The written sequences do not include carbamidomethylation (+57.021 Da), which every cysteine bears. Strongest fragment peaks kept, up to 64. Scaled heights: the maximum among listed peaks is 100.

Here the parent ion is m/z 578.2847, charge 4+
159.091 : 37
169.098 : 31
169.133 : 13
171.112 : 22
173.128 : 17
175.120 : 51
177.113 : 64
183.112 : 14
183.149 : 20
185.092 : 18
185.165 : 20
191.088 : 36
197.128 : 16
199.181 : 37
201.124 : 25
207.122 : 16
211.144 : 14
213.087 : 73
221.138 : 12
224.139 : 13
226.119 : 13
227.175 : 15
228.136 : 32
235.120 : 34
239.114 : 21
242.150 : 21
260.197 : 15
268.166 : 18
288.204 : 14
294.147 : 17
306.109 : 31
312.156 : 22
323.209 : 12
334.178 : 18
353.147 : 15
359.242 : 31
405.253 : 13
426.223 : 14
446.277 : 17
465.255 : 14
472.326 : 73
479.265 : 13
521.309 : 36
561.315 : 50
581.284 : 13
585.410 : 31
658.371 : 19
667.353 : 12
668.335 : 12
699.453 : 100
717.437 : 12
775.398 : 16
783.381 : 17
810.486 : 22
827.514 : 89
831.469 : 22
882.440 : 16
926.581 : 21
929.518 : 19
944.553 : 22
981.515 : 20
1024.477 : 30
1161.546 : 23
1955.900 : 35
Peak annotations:
260.197 → y2
446.277 → y3
1024.477 → y9
1161.546 → y10
1955.900 → y17
242.150 → b3
224.139 → b3-18
159.091 → Imm-W
Peptide matches:
- AGLLNEDVHTVHSSSMADWLK: 90%
Mods: none | Chemical formula: C100H156N28O33S | Intensity explained: 11% | Bond coverage: 6 of 20 | Taxon: Streptomyces rimosus

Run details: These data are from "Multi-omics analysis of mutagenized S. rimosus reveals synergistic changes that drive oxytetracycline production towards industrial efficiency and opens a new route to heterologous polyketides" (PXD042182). organism=Streptomyces rimosus subsp. rimosus. The sample: material: cells. The proteins had been digested by trypsin. Measured on Q Exactive HF. Multiply charged fragments may be listed at their singly charged m/z, since the data were charge-deconvoluted.